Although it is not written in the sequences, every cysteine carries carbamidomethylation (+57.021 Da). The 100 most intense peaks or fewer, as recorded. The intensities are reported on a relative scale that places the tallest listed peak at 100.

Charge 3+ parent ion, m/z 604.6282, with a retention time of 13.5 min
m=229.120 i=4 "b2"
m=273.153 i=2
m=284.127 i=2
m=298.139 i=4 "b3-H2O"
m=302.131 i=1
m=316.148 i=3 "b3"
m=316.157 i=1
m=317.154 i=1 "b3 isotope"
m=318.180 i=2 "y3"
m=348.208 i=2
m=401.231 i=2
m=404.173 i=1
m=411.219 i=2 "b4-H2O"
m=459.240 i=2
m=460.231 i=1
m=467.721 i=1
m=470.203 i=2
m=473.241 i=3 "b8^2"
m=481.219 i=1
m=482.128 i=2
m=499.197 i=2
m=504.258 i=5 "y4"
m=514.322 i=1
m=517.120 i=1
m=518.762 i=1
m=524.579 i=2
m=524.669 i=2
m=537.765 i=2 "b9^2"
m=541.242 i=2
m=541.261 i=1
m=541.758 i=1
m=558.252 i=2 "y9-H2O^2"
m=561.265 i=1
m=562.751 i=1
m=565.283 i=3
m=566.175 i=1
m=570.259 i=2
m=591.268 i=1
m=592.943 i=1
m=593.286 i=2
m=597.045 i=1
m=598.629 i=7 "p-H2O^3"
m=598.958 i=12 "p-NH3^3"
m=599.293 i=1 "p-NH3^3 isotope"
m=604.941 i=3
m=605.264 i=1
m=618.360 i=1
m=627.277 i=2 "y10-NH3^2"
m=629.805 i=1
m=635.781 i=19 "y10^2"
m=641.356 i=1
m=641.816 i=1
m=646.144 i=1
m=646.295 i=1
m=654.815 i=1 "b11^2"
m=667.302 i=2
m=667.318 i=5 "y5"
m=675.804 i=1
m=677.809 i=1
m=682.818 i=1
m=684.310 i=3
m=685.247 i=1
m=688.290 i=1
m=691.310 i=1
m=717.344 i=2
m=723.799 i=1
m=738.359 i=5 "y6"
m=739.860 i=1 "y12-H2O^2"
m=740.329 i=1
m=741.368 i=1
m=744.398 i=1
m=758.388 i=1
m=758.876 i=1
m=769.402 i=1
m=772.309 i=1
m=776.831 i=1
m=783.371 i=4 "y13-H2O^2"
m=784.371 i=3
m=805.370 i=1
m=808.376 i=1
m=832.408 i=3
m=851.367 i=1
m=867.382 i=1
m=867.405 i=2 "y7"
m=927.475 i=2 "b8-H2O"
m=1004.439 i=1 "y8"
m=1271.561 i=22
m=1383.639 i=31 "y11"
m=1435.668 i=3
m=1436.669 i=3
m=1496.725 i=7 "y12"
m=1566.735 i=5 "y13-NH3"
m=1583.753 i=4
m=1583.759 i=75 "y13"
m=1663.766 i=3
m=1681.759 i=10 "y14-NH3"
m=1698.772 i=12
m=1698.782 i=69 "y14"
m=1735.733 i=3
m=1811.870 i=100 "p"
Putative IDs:
  IDSIIHEHEAYWNGK (near certain, 99%)
Modifications: none
Elemental formula: C82H118N22O25
Theoretical neutral mass: 1810.8638 Da
Precursor mass error: -0.6 ppm
Share of listed intensity explained: 73%
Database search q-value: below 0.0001

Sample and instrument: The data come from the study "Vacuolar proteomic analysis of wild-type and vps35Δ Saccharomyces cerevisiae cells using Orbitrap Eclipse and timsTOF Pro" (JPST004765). The sample comes from Saccharomyces cerevisiae. Experimental condition: strain: BY4741; material: isolated vacuoles; genotype: wild type; time: stationary phase. Proteins were cut into peptides with trypsin.